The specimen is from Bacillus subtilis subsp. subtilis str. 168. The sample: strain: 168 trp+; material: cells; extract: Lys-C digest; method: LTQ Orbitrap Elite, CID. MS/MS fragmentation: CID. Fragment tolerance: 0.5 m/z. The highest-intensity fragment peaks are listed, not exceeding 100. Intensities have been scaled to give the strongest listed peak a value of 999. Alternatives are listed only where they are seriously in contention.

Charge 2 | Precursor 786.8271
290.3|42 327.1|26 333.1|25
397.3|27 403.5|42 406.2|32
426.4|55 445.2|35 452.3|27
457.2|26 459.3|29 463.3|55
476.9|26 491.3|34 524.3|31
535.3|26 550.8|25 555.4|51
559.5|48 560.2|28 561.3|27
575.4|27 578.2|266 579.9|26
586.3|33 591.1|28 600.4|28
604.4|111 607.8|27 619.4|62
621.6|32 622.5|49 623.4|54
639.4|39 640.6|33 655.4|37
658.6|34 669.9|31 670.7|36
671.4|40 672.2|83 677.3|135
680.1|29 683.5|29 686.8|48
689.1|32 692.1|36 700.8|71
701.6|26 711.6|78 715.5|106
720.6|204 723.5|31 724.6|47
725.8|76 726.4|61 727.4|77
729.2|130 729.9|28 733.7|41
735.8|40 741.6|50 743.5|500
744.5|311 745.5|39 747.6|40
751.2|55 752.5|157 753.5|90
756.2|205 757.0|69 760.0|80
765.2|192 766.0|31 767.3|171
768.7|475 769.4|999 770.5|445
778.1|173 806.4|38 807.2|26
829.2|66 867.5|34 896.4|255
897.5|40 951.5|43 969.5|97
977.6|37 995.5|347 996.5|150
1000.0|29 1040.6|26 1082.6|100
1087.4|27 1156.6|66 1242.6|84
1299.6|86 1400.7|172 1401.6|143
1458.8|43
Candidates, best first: {"KSSDGEYEVSC[Carbamidomethyl]GTGP": "99%"}
Chemical formula: C63H97N17O28S
Calculated monoisotopic mass: 1571.6410 Da
Explained intensity: 27%
Backbone bonds with an ion: 8 of 14
From protein: Uncharacterized protein YjcN (yjcN, O31636)
Order not fixed by the main ion series: K1-E6, G14-P15
Fragment ions:
b9 995.5
y6 578.2
b8 896.4
parent-H2O 2+ 778.1
b13 1400.7
b7 767.3
b9 M+1 996.5
b13 M+1 1401.6
y7 677.3
b6 604.4
b10 1082.6
y9 969.5
b12 1299.6
b11 1242.6
y9-H2O 951.5
b8 M+1 897.5
y8 806.4
y5 491.3
b6-H2O 586.3
b5-H2O 457.2